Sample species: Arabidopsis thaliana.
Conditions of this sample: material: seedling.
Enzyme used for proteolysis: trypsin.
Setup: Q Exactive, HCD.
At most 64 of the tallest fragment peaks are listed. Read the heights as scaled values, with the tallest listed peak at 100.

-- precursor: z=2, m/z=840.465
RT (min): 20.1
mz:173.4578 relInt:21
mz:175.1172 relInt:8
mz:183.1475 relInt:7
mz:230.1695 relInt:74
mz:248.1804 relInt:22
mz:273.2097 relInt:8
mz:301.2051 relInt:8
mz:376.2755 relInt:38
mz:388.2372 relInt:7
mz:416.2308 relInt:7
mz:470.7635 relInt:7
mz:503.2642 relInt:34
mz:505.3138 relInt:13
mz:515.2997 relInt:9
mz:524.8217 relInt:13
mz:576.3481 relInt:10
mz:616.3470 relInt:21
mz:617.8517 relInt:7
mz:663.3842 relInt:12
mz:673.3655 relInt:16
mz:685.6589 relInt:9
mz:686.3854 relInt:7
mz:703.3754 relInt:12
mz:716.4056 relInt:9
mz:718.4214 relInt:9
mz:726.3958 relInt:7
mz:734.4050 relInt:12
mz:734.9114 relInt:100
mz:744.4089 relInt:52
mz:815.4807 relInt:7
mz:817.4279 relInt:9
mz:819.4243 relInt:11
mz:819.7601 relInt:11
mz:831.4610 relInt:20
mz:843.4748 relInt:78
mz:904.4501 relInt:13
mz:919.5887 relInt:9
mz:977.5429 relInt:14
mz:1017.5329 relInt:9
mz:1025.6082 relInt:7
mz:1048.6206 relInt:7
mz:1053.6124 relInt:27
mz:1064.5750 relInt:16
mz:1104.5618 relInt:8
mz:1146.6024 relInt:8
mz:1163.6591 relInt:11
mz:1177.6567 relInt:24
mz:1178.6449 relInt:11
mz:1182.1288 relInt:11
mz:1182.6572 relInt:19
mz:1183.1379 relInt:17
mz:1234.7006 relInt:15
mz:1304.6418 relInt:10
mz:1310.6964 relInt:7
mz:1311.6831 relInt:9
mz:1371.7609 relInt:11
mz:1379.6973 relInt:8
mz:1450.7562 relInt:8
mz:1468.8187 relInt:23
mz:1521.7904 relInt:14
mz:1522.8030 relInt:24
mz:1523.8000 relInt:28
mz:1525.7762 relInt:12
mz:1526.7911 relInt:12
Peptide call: (tmt)-ASDLSGGSISAEK(tmt)
Confidence: high, 99%
PTMs: a TMT 6/10/11-plex tag on the N-terminus and a TMT 6/10/11-plex tag on K13
Molecular formula: C65[13C]8H124N16[15N]2O26
Calculated mass: 1678.9143 Da
Explained intensity: 34%
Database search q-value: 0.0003
Taxon: Arabidopsis thaliana
Precursor neutral mass: 1678.915 Da
Ion assignments:
mz,ion
376.28,y1
505.31,y2
576.35,y3
663.38,y4
977.54,y8
1064.58,y9
1177.66,y10
1379.70,y12
301.21,b1
388.24,b2
503.26,b3
616.35,b4
703.38,b5
817.43,b7
904.45,b8
1017.53,b9
1104.56,b10
1304.64,b12
273.21,a1
831.46,prec-H2O 2+
230.17,tag ion